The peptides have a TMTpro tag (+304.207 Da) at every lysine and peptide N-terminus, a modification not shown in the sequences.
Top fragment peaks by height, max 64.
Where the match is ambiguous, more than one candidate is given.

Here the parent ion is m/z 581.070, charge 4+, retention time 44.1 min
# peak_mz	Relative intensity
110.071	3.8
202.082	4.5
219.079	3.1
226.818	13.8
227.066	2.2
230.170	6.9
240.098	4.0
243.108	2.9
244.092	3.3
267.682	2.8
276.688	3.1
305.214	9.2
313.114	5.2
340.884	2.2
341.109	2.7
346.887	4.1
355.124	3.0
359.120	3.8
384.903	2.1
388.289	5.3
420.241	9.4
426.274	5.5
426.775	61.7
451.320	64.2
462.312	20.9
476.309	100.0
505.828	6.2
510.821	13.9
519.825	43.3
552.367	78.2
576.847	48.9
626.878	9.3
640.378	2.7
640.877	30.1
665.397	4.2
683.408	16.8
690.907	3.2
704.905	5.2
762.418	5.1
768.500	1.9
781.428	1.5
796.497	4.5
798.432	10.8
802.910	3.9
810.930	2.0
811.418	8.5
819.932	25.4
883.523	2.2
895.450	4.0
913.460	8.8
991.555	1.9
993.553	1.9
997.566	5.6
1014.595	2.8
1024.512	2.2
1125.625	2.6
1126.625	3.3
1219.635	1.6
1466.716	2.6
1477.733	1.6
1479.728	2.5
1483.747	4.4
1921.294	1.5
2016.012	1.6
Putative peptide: DKVSNQQDDMTK
Confidence: firm
Close rivals: none found
Monoisotopic mass: 2320.2514 Da; Matched intensity: 78%; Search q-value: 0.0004
Annotated peaks:
* 451.320 = y1
* 552.367 = y2
* 276.688 = y2^2
* 683.408 = y3
* 798.432 = y4
* 913.460 = y5
* 420.241 = b1
* 426.775 = b2^2
* 476.309 = b3^2
* 519.825 = b4^2
* 576.847 = b5^2
* 640.877 = b6^2
* 704.905 = b7^2
* 762.418 = b8^2
* 819.932 = b9^2
* 267.682 = y2-H2O^2
* 665.397 = y3-H2O
* 895.450 = y5-H2O
* 510.821 = b4-H2O^2
* 810.930 = b9-H2O^2
* 811.418 = b9-NH3^2
* 202.082 = int. SN
* 243.108 = int. NQ
* 244.092 = int. QD
* 359.120 = int. QDD
* 305.214 = intact tag

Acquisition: Proteins were cut into peptides with trypsin. Instrument used: Orbitrap Fusion Lumos.